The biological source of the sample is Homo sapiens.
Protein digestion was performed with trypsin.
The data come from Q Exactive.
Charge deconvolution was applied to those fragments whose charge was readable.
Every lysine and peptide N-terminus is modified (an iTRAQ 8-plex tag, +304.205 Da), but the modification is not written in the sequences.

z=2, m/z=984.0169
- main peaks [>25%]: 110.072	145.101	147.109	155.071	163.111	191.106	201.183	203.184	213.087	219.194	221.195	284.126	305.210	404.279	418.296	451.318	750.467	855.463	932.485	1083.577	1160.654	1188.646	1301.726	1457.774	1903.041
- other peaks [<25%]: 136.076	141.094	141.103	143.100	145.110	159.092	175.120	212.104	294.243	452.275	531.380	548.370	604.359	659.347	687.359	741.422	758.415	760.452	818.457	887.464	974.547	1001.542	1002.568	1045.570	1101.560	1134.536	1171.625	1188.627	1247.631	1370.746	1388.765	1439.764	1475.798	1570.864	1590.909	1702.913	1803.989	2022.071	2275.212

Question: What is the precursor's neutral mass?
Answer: Subtract 1.00728 from the m/z and multiply the result by 2: 1966.019 Da.

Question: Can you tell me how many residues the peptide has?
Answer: 15 amino acid residues.

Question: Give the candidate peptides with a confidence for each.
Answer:
  ARDLQNWISSIGGM[Oxidation]V 99%

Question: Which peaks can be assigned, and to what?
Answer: 159.092 is imm. W | 760.452 is b4+ | 1002.568 is b6+ | 1160.654 is a7+ | 1171.625 is b7-NH3+ | 1188.646 is b7+ | 1301.726 is b8+ | 1370.746 is b9-H2O+ | 1388.765 is b9+ | 1457.774 is b10-H2O+ | 1475.798 is b10+ | 1570.864 is b11-H2O+ | 1702.913 is b13+

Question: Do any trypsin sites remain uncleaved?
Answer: 1; cleavage was missed after R2.

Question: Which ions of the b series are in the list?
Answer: b4, b6, b7, b8, b9, b10 and b13.

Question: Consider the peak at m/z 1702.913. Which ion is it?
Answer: m/z 1702.913 is assigned as b13+, that is, the first 13 residues (ARDLQNWISSIGG), charge 1+.